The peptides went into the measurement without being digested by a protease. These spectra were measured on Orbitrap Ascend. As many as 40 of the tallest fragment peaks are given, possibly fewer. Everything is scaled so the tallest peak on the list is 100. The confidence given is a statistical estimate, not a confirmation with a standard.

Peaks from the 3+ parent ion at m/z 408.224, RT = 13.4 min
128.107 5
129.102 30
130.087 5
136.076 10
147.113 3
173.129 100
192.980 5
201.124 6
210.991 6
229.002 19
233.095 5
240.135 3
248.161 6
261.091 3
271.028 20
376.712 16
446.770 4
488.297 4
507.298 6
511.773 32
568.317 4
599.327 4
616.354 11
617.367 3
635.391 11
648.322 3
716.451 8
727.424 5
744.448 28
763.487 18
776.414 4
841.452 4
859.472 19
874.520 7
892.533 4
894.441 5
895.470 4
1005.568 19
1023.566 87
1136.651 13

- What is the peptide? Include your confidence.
  SLYDKQQRGK
Posterior probability: 0.99
Could also be: nothing close

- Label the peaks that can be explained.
  129.102 (y1-H2O); 130.087 (y1-NH3); 136.076 (immonium Y); 147.113 (y1); 173.129 (a2); 201.124 (b2); 488.297 (y4); 511.773 (y8++); 568.317 (y9++); 599.327 (y5-NH3); 616.354 (y5); 727.424 (y6-NH3); 744.448 (y6); 859.472 (y7)
Likely interfering peptide: SIMEKKMKTK [z=3] - 248.161 (y2); 507.298 (y4); 635.391 (y5); 763.487 (y6); 892.533 (y7); 1023.566 (y8); 1136.651 (y9)